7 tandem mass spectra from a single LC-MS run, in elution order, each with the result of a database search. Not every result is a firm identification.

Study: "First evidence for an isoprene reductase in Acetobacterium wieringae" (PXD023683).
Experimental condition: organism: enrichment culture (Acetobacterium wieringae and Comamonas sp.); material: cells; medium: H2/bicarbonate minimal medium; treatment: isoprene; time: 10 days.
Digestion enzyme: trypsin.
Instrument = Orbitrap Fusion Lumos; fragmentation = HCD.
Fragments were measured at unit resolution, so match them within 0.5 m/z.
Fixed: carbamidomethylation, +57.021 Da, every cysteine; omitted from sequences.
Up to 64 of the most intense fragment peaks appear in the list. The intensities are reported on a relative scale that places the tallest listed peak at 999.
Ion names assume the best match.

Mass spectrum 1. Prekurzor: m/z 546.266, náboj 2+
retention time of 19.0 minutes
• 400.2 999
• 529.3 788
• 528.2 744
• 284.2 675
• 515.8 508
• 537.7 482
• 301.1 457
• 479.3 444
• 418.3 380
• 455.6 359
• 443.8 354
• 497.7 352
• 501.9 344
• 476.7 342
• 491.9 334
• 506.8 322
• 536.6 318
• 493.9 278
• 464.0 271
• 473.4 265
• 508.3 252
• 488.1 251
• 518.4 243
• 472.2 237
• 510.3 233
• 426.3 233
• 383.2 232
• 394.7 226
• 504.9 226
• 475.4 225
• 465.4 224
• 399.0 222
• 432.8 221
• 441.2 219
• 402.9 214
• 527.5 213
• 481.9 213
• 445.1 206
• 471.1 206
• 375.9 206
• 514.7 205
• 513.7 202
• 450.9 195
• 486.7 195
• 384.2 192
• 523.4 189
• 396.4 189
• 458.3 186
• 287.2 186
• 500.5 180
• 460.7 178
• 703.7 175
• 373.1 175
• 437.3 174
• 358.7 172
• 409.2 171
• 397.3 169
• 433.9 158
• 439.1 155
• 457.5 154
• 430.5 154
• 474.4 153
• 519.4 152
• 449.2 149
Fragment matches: -
First choice: no peptide assigned
Measured neutral mass: 1090.517 Da

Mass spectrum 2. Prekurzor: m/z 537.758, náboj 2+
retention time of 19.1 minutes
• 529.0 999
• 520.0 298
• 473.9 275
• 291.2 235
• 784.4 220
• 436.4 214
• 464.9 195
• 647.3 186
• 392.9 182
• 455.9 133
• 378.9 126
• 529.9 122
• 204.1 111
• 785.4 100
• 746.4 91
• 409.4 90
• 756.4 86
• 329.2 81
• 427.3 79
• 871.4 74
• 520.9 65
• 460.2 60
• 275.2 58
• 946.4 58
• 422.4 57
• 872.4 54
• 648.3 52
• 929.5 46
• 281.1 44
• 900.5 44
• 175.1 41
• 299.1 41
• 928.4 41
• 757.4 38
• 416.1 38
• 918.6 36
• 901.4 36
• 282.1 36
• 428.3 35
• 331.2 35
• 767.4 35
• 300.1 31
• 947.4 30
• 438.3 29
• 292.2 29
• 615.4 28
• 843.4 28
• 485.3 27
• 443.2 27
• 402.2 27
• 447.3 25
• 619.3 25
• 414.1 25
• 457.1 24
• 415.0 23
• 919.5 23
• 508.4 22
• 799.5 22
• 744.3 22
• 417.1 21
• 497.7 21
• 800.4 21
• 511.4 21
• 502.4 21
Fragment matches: 204.1 [y2], 291.2 [y3], 329.2 [b3], 392.9 [b8++], 436.4 [b9++], 443.2 [b5], 464.9 [b10++], 485.3 [y5], 529.0 [prec-H2O++], 615.4 [y6-NH3], 619.3 [a7], 647.3 [b7], 648.3 [b7 iso1], 746.4 [y8], 756.4 [a8], 767.4 [b8-NH3], 784.4 [b8], 785.4 [b8 iso1], 871.4 [b9], 928.4 [b10]
First choice: RGDGGFGHSGK, probability 95%
Measured neutral mass: 1073.501 Da

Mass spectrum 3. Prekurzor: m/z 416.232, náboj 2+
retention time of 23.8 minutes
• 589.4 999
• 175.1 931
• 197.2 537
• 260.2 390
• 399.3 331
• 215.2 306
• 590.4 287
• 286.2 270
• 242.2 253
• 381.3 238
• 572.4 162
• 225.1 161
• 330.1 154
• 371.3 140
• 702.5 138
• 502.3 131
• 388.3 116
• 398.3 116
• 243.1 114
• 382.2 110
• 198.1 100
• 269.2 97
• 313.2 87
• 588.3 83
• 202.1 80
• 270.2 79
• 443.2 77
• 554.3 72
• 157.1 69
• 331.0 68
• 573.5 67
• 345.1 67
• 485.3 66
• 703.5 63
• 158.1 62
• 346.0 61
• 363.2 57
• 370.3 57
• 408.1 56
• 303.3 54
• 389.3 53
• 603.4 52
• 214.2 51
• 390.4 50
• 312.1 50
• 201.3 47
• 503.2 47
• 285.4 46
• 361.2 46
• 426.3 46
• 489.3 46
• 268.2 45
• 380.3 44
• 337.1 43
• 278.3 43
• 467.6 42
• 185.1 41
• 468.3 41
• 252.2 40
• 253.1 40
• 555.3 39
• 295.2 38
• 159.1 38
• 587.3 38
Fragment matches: 215.2 [a2], 225.1 [b2-H2O], 242.2 [y2-H2O], 243.1 [b2], 260.2 [y2], 312.1 [b3-H2O], 313.2 [b3-NH3], 330.1 [b3], 370.3 [y3-H2O], 371.3 [y3-NH3], 388.3 [y3], 426.3 [b4-H2O], 485.3 [y4-NH3], 502.3 [y4], 503.2 [y4 iso1], 554.3 [b5-H2O], 572.4 [b5 or y5-NH3], 589.4 [y5], 590.4 [y5 iso1], 702.5 [y6], 703.5 [y6 iso1]
First choice: EISNQLK, probability 85%
Measured neutral mass: 830.449 Da

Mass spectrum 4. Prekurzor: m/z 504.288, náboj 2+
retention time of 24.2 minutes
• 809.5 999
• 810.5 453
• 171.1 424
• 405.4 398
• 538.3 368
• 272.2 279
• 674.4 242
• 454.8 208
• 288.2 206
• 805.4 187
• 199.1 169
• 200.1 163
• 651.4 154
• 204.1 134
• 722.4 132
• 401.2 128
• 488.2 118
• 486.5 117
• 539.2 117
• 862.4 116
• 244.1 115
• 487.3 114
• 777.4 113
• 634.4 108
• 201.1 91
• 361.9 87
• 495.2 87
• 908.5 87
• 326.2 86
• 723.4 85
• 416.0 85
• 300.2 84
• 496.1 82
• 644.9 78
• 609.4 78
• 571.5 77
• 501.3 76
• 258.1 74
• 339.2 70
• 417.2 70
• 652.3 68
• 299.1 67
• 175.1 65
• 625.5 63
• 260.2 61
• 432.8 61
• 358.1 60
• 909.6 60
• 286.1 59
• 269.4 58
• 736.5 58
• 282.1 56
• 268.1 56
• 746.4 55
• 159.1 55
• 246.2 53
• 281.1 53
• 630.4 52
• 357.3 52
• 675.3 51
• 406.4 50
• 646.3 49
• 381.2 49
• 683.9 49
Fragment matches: 171.1 [a2], 175.1 [y1], 199.1 [b2], 258.1 [a3], 268.1 [b3-H2O], 272.2 [y2], 286.1 [b3], 326.2 [y5++], 339.2 [b4-H2O], 357.3 [b4], 361.9 [y6++], 401.2 [y3], 405.4 [y7++], 454.8 [y8++], 495.2 [prec-H2O++], 538.3 [y4], 539.2 [y4 iso1], 634.4 [y5-NH3], 651.4 [y5], 652.3 [y5 iso1], 722.4 [y6], 736.5 [b7], 809.5 [y7], 810.5 [y7 iso1], 908.5 [y8], 909.6 [y8 iso1]
First choice: VVSALHEPR, probability 95%
Measured neutral mass: 1006.561 Da

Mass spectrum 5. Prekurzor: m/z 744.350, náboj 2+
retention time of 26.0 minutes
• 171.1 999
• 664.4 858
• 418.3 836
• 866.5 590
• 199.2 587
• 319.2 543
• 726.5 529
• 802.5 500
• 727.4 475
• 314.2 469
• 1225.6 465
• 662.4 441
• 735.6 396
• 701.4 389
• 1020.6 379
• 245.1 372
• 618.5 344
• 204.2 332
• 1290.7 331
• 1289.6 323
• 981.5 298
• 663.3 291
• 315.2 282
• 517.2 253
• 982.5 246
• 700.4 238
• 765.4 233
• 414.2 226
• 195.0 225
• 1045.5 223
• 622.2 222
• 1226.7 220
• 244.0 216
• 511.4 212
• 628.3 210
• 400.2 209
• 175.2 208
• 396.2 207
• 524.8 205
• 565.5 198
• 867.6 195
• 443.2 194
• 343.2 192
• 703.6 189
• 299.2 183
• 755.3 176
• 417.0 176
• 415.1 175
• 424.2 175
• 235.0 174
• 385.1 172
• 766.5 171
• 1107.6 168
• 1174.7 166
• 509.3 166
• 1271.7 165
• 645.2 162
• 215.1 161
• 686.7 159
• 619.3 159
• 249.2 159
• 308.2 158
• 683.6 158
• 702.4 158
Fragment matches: -
First choice: no confident match
Measured neutral mass: 1486.685 Da

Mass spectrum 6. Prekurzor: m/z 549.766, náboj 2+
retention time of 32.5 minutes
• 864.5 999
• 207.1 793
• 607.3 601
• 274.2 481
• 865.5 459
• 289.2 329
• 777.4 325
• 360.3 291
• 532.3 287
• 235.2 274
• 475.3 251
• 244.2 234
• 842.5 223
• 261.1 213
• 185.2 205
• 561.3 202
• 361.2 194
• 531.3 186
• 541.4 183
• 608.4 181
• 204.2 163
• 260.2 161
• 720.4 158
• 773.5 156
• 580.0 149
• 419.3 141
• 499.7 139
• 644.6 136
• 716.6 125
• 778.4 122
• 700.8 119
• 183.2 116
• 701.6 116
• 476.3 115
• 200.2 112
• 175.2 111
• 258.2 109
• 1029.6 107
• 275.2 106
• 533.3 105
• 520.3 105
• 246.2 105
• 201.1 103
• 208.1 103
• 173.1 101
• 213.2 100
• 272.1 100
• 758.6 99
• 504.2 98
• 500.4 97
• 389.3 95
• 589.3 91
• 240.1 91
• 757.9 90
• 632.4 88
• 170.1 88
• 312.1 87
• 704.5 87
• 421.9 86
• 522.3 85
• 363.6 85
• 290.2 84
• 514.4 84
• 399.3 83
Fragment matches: 175.2 [y1], 207.1 [a2], 235.2 [b2], 274.2 [y2], 389.3 [y3], 520.3 [y4], 561.3 [b6-H2O], 589.3 [y5-H2O], 607.3 [y5], 608.4 [y5 iso1], 720.4 [y6], 777.4 [y7], 778.4 [y7 iso1], 864.5 [y8], 865.5 [y8 iso1]
First choice: SFSGISMDVR, probability 99%
Measured neutral mass: 1097.517 Da

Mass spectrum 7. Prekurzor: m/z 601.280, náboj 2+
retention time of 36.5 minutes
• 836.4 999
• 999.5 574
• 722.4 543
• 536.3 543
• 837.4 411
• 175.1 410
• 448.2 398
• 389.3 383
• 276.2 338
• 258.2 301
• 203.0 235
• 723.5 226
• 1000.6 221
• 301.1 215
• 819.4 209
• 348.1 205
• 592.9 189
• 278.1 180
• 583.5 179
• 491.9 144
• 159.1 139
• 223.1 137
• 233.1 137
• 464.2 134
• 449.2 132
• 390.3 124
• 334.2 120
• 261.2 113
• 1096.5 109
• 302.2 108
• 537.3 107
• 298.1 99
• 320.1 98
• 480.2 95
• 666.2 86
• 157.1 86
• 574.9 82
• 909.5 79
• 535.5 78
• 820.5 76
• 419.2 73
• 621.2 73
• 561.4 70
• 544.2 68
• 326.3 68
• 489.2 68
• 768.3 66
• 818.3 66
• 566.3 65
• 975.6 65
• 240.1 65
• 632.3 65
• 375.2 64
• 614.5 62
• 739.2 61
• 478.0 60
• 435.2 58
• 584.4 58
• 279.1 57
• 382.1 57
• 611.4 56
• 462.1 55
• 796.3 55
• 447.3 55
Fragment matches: 159.1 [W immonium], 175.1 [a2], 203.0 [b2], 258.2 [y2-H2O], 276.2 [y2], 348.1 [b3-H2O], 389.3 [y3], 390.3 [y3 iso1], 462.1 [b4-H2O], 480.2 [b4], 536.3 [y4], 537.3 [y4 iso1], 666.2 [b5], 722.4 [y5], 723.5 [y5 iso1], 796.3 [b6-NH3], 819.4 [y6-NH3], 820.5 [y6-NH3 iso1], 836.4 [y6], 837.4 [y6 iso1], 909.5 [b7-NH3], 999.5 [y7], 1000.6 [y7 iso1]
First choice: DSYNWFIEK, probability 98%
Measured neutral mass: 1200.545 Da